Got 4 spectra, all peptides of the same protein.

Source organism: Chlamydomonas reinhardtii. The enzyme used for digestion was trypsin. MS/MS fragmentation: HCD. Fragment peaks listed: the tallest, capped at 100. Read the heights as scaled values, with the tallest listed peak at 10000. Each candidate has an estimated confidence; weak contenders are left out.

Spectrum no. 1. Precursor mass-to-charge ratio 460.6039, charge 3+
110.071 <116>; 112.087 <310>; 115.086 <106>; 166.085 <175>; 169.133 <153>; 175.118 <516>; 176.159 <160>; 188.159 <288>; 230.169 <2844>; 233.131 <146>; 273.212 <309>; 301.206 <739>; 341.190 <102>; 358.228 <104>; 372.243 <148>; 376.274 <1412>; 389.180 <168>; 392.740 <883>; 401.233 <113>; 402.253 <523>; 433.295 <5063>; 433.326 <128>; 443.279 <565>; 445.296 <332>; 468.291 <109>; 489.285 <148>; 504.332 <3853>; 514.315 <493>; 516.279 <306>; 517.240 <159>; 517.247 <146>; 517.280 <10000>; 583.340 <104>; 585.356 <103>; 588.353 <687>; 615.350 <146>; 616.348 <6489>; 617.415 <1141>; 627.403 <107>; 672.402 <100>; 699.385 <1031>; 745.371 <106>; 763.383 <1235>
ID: [TMT6plex]-ATDVM[Oxidation]IAGK[TMT6plex]
Estimated probability: 0.99
Other contenders: none
Marked peaks: 230.169 tag ion, 273.212 a1, 301.206 b1, 376.274 y1, 402.253 b2, 433.295 y2, 489.285 a3, 504.332 y3, 517.280 b3, 588.353 a4, 616.348 b4, 617.415 y4, 699.385 b5-CH4SO, 745.371 b5-H2O, 763.383 b5

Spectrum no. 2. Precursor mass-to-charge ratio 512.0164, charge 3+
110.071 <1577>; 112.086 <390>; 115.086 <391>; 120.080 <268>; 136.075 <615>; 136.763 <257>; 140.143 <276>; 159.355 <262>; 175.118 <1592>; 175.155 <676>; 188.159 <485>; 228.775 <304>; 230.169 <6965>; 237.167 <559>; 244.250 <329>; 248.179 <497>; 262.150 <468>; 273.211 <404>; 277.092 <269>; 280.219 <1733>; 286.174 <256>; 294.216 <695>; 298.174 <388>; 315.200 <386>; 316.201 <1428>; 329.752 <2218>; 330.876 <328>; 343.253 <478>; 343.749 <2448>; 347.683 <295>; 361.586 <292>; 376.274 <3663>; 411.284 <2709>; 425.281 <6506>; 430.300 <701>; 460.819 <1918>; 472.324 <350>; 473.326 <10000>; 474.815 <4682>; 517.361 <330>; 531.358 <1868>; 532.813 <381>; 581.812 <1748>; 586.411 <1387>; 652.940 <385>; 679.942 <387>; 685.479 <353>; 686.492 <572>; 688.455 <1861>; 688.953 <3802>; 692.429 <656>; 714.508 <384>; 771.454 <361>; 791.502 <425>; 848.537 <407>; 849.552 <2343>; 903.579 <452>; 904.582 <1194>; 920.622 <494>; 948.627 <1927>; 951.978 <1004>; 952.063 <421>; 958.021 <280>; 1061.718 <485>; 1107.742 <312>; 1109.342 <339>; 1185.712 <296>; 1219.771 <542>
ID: [TMT6plex]-K[TMT6plex]VYVLPK[TMT6plex]
Estimated probability: 0.99
Other contenders: none
Marked peaks: 136.075 imm Y, 230.169 tag ion, 237.167 y2++, 294.216 b1++, 343.749 b2++, 376.274 y1, 425.281 b3++, 473.326 y2, 474.815 b4++, 531.358 b5++, 586.411 y3, 685.479 y4, 686.492 b2, 848.537 y5, 849.552 b3, 920.622 a4, 948.627 b4, 1061.718 b5

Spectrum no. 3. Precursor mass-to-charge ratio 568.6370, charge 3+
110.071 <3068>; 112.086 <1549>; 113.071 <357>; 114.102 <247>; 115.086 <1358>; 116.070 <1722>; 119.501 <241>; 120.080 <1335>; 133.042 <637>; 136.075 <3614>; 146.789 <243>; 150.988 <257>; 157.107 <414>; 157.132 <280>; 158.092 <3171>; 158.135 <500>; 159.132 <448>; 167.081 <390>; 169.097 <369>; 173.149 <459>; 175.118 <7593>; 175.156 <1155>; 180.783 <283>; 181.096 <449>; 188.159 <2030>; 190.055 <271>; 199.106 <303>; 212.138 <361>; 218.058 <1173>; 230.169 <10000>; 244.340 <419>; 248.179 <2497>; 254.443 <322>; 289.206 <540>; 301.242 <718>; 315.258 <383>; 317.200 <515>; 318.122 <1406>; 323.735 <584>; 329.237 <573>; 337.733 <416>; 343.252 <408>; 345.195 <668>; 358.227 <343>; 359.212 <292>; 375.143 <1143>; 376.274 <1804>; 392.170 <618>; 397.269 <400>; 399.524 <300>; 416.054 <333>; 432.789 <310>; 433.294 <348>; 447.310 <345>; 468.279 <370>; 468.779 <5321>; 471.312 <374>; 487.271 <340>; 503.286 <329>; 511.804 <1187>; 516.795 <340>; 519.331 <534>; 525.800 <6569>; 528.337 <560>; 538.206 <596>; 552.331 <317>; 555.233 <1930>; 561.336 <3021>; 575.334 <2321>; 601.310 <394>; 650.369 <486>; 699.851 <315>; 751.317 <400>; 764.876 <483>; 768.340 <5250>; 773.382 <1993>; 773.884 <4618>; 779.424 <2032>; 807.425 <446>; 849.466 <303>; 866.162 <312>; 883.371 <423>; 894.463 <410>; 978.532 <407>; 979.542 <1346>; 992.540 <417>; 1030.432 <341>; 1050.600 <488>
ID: [TMT6plex]-SK[TMT6plex]FDNVYGC[Carbamidomethyl]R
Estimated probability: 0.99
Other contenders: none
Marked peaks: 112.086 imm R-NH3, 120.080 imm F, 133.042 imm C(cam), 136.075 imm Y, 157.107 y1-H2O, 158.092 y1-NH3, 175.118 y1, 218.058 int(GC[Carbamidomethyl]), 230.169 tag ion, 289.206 a1, 317.200 b1, 318.122 y2-NH3, 337.733 b2++, 375.143 y3-NH3, 392.170 y3, 468.779 b4++, 516.795 b5-H2O++, 525.800 b5++, 538.206 y4-NH3, 555.233 y4, 575.334 b6++, 751.317 y6-NH3, 768.340 y6, 883.371 y7, 1030.432 y8, 1050.600 b5

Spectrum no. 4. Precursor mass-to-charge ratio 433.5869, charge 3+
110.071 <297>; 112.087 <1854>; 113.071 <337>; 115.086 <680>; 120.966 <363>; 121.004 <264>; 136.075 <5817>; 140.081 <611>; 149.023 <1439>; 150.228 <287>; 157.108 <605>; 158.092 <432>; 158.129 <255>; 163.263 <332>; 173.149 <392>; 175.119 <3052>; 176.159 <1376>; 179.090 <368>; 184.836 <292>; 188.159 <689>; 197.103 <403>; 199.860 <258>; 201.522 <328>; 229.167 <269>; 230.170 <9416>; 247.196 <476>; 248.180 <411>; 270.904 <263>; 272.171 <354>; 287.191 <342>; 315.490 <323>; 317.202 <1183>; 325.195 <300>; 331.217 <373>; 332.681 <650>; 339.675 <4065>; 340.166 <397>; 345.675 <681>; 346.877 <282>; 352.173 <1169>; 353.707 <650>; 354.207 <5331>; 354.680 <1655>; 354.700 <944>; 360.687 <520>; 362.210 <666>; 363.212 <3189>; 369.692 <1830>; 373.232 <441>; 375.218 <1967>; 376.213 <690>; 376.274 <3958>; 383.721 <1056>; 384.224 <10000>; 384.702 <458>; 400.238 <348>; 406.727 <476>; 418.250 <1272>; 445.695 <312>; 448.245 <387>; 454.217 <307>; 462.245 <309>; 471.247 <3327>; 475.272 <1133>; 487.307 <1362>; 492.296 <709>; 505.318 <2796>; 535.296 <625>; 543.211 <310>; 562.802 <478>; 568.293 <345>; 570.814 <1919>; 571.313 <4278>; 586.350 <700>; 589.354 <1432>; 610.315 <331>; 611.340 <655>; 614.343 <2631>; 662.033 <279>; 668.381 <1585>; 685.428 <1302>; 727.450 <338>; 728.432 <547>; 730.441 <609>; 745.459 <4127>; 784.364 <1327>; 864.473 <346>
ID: [TMT6plex]-STGRYEK[TMT6plex]
Estimated probability: 0.99
Other contenders: none
Marked peaks: 112.087 imm R-NH3, 136.075 imm Y, 230.170 tag ion, 317.202 b1, 376.274 y1, 400.238 b2-H2O, 418.250 b2, 462.245 b6++, 475.272 b3, 487.307 y2-H2O, 505.318 y2, 614.343 b4-NH3, 668.381 y3, 864.473 y5-NH3

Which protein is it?
Adenosylhomocysteinase (CHLRE_03g204250v5, A8IXE0).

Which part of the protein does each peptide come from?
SKFDNVYGCR (235-244), ATDVMIAGK (254-262), STGRYEK (426-432), KVYVLPK (433-439).

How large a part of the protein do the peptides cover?
A total of 33 of 483 residues (7%).